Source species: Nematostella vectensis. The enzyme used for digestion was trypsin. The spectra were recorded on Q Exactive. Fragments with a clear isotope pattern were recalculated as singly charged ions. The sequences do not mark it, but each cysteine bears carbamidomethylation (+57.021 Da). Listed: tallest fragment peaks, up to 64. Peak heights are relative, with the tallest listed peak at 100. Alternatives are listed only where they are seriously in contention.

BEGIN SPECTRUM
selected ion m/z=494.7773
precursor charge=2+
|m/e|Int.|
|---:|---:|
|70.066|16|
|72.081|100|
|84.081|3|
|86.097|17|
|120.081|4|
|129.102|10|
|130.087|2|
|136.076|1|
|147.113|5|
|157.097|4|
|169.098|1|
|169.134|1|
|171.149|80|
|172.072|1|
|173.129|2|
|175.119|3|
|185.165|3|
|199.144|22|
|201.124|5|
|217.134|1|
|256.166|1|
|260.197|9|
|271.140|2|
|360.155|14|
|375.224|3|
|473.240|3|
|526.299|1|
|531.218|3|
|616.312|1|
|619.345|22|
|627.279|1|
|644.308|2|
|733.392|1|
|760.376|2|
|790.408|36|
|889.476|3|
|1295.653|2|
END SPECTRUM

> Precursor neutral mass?
Subtract 1.00728 from the m/z and multiply the result by 2: 987.540 Da.

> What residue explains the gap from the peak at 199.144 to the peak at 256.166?
The separation is 57.022, consistent with glycine (G) at residue mass 57.021.

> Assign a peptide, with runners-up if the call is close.
VVGNPFDLK (prob. 99%)

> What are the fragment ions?
70.066 imm P, 72.081 imm V, 84.081 imm K-NH3, 86.097 imm L/I, 120.081 imm F, 129.102 y1-H2O, 130.087 y1-NH3, 147.113 y1, 157.097 int. VG, 171.149 a2, 172.072 int. GN, 199.144 b2, 256.166 b3, 260.197 y2, 271.140 int. VGN, 360.155 int. PFD, 375.224 y3, 473.240 int. PFDL, 619.345 y5, 733.392 y6, 790.408 y7, 889.476 y8

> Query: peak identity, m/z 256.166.
You are looking at b3 at m/z 256.166, which corresponds to the first 3 residues (VVG), charge 1+.

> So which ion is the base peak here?
Assignment for m/z 72.081: imm V, i.e. the immonium ion of valine.

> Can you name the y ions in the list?
y1, y2, y3, y5, y6, y7 and y8.

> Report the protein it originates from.
Aldehyde dehydrogenase domain-containing protein (NEMVEDRAFT_v1g179476, A7RLS5), residues 353 to 361.